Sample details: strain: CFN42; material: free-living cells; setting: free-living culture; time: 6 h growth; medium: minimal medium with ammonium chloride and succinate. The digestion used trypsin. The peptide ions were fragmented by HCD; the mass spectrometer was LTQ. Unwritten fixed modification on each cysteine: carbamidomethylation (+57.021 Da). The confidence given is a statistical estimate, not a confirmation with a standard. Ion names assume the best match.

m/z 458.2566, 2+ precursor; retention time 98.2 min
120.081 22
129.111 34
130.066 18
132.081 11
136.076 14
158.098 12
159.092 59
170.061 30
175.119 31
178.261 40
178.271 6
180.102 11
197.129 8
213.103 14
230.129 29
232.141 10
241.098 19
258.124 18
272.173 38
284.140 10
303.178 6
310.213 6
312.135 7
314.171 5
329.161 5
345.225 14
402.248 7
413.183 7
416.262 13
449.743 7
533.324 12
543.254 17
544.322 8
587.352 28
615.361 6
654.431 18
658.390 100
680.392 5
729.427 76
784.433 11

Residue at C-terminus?
Arginine [R].

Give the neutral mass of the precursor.
In daltons, 914.499, from (m/z − 1.00728) × 2.

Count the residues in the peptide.
It has 8 residues.

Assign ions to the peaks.
y1 +R	175.119
y2 +G	232.141
y3 +I	345.225
y5 +EL	587.352
y6 +A	658.390
y7 +A	729.427
b2 +WA	258.124
b3 +A	329.161
a2	230.129
p-NH3^2	449.743
internal AEL	314.171
imm(W)	159.092

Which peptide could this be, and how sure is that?
#1 WAAELIGR	firm, 99%

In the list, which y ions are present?
y1, y2, y3, y5, y6 and y7.

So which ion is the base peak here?
Identity of m/z 658.390: y6 - the last 6 residues (AELIGR), charge 1+.

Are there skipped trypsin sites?
It has none.